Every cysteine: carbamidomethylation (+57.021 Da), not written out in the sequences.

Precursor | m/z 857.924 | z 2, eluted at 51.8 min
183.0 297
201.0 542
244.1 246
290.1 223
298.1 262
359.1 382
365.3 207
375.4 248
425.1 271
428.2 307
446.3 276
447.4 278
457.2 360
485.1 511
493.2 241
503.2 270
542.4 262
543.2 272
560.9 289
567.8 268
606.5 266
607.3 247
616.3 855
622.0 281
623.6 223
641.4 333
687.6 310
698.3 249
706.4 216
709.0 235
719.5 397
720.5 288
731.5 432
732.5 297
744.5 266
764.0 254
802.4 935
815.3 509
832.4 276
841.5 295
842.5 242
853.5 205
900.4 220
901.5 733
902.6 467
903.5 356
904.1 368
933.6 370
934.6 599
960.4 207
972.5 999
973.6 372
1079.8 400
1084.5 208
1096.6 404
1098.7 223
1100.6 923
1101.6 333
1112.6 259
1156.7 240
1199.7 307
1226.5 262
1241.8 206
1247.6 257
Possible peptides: {"DLECTYTIICSIVK": "90%"}
Modified residues: only the fixed ones; Calculated monoisotopic mass: 1713.8317 Da; Bond coverage: 7 of 13; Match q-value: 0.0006; Order not shown by the fragments: D1-T5, I12-K14
Ions assigned: 359.1 -> y3; 446.3 -> y4; 606.5 -> y5; 719.5 -> y6; 832.4 -> y7; 933.6 -> y8; 1096.6 -> y9; 201.0 -> a2

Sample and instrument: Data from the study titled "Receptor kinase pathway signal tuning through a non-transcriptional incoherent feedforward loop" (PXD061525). Organism of origin: Arabidopsis thaliana. Sample conditions: treatment: CLE45 peptide; material: roots; dose: 20 nM; time: 3 h treatment; extract: anti-GFP immunoprecipitate, gel lane 15-250 kDa. The digesting enzyme was trypsin. These spectra were measured on Orbitrap Fusion. Fragments were measured at unit resolution, so match them within 0.5 m/z.